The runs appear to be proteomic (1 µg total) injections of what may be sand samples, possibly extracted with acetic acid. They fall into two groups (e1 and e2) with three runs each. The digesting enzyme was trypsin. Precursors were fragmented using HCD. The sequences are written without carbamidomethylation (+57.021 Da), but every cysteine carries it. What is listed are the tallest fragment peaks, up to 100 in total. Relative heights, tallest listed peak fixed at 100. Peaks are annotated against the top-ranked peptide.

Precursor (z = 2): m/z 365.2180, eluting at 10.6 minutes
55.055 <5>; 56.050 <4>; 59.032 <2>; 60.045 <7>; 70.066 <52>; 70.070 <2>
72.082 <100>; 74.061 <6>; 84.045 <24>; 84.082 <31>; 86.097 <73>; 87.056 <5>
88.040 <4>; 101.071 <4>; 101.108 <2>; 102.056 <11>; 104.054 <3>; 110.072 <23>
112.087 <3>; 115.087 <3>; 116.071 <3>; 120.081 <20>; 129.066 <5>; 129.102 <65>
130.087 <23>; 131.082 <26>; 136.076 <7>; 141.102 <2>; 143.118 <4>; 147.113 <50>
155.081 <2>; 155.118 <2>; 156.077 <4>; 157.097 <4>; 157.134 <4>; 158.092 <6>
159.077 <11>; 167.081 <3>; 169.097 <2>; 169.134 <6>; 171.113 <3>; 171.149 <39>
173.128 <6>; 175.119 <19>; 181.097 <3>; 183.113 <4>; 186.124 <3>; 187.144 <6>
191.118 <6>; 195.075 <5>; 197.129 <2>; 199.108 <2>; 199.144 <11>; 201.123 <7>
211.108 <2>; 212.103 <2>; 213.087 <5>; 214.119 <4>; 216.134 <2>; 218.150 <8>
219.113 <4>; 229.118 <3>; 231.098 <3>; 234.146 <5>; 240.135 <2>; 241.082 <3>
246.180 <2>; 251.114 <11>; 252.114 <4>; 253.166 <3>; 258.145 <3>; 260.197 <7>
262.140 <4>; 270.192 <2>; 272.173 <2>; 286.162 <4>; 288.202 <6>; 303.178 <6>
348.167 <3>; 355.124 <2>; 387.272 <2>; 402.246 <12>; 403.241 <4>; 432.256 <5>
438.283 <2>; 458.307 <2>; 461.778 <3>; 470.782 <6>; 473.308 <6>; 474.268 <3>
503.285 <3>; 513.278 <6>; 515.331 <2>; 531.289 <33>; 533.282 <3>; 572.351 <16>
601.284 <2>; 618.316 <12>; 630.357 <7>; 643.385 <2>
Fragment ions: 175.119 = y(1) +R, 303.178 = y(3) +GA, 402.246 = y(4) +V, 531.289 = y(5) +E, 630.357 = y(6) +V, 199.144 = b(2) +VV, 158.092 = y(1)-NH3, 513.278 = y(5)-H2O, 171.149 = a(2), 72.082 = imm V, 84.045 = imm E-H2O, 102.056 = imm E, 112.087 = imm R-NH3
Interpretation: VVEVGAR (firm)
PTMs: none; Elemental formula: C31H56N10O10; Theoretical neutral mass: 728.4181 Da; Share of listed intensity explained: 29%; Bonds covered: 5 of 6; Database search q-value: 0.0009; Stretches of unproven order: G5-A6